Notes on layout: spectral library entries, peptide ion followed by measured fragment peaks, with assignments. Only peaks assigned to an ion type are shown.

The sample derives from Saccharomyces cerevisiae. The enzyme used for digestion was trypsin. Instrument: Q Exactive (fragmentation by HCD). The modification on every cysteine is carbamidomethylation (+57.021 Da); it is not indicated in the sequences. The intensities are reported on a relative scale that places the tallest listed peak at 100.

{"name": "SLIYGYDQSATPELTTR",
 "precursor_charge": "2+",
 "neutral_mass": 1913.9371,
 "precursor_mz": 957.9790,
 "mz_array": [136.0751, 173.1275, 175.1178, 201.1226, 276.1651, 314.2056, 499.1793, 534.2917, 716.3920, 817.4390, 888.4777, 975.5047, 1103.5643, 1218.5841, 1381.6606, 1438.6656, 1601.7338],
 "intensity_array": [55, 36, 9, 69, 9, 42, 16, 13, 100, 62, 34, 51, 49, 31, 20, 62, 20],
 "assignment": ["immonium Y", "a2", "y1", "b2", "y2", "b3", "YGYD internal", "b5", "y6", "y7", "y8", "y9", "y10", "y11", "y12", "y13", "y14"]}
How sure: 0.99

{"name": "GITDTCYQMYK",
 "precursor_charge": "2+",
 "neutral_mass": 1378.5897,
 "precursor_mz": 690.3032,
 "mz_array": [129.1017, 130.0857, 136.0749, 143.1171, 147.1119, 171.1117, 187.1430, 189.0856, 215.1377, 217.0805, 262.0840, 272.1588, 292.1270, 310.1737, 318.1269, 369.1756, 423.1674, 441.2136, 452.1546, 478.1567, 488.2038, 551.2620, 552.2463, 553.2032, 569.2720, 596.2387, 732.3320, 892.3620, 993.4101, 1090.4285, 1108.4376, 1191.4729, 1209.4867],
 "intensity_array": [20, 19, 18, 100, 26, 27, 14, 11, 9, 20, 8, 11, 4, 26, 4, 3, 4, 16, 15, 3, 3, 3, 3, 3, 14, 8, 16, 29, 30, 7, 19, 3, 28],
 "assignment": ["y1-H2O", "y1-NH3", "immonium Y", "a2", "y1", "b2", "IT-CO internal", "TD-CO internal", "IT internal", "TD internal", "TC internal", "b3", "YQ internal", "y2", "TDT internal", "b4-H2O", "YQM internal", "y3", "CYQ internal", "TDTC internal", "y7-H2O++", "y4-H2O", "y4-NH3", "TCYQ internal", "y4", "y9-H2O++", "y5", "y6", "y7", "y8-H2O", "y8", "y9-H2O", "y9"]}
How sure: 0.99